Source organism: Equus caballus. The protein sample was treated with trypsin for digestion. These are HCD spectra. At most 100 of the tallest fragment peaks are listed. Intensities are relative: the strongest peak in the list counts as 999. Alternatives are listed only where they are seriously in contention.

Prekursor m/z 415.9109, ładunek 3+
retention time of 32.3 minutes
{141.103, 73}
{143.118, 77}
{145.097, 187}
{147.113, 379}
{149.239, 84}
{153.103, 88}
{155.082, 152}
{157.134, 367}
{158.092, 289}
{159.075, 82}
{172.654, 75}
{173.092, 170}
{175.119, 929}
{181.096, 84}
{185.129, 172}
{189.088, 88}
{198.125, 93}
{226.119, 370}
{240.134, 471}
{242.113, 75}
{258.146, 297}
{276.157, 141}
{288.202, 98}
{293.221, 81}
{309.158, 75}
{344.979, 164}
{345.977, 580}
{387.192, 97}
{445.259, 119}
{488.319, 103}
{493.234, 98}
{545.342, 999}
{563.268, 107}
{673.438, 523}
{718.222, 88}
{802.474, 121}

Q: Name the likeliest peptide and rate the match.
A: LATASEKGTVIR
Reliability: 99%

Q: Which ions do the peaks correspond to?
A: y5 (545.342), y1 (175.119), y6 (673.438), internal-EK-H2O (240.134), a2 (157.134), internal-EK (258.146), y1-NH3 (158.092), internal-AT-CO (145.097), b2 (185.129), internal-AT (173.092), internal-AT-H2O (155.082), y7 (802.474), y8 2+ (445.259), y4 (488.319), y2 (288.202), internal-AS (159.075)

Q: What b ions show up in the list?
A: b2.

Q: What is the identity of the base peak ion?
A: At m/z 545.342: y5, corresponding to the last 5 residues (GTVIR), charge 1+.

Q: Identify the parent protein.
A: WD repeat domain phosphoinositide-interacting protein 2 (WIPI2, F6YPD8), residues 225 to 236.

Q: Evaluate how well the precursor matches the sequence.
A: Error +1.6 ppm vs. calculated m/z 415.9102.